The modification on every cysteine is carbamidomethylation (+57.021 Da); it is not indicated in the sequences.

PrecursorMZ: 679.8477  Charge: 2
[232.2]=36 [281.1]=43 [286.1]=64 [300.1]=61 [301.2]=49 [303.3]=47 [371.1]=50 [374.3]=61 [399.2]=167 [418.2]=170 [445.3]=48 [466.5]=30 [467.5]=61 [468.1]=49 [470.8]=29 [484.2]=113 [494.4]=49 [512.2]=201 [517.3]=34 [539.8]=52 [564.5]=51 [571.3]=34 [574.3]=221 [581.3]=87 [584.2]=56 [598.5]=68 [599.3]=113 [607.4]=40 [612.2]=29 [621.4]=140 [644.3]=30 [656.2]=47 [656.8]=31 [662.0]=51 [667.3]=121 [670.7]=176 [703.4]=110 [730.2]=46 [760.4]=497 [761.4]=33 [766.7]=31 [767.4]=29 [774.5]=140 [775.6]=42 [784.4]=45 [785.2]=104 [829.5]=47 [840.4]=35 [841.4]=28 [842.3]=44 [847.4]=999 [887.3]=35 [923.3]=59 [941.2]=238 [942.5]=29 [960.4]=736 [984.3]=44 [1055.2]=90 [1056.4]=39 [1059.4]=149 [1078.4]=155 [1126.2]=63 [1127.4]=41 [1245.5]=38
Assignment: IGEVISGEGVHYV - firm
Mods: none | Elemental formula: C61H95N15O20 | Precursor error: -5.1 ppm | Matched intensity: 70% | Neutral mass: 1357.681 Da | Order taken from the database: G2-E3
What each peak is:
- 847.4: y8
- 960.4: y9
- 760.4: y7
- 574.3: y5
- 512.2: b5
- 670.7: precursor-H2O^2
- 418.2: y3
- 399.2: b4
- 1078.4: b11
- 1059.4: y10
- 621.4: b12^2
- 599.3: b6
- 484.2: a5
- 703.4: y6
- 785.2: b8
- 581.3: b6-H2O
- 300.1: b3
- 923.3: b10-H2O
- 371.1: a4
- 494.4: b5-H2O
- 656.2: b7
- 842.3: b9
- 281.1: y2
- 1245.5: y12
- 571.3: a6
- 517.3: y4
- 761.4: y7 13C
- 942.5: y9-H2O
- 767.4: b8-H2O

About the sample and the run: The sample comes from Oryza sativa. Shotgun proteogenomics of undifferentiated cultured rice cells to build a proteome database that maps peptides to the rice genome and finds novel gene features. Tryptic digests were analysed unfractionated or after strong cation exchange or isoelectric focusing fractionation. Sample conditions: material: undifferentiated cultured cells; extract: tryptic digest; fraction: IEF fraction 1. Proteins were cut into peptides with trypsin. The peptides were measured on LTQ Orbitrap. Expect fragment mass errors of up to 0.5 m/z.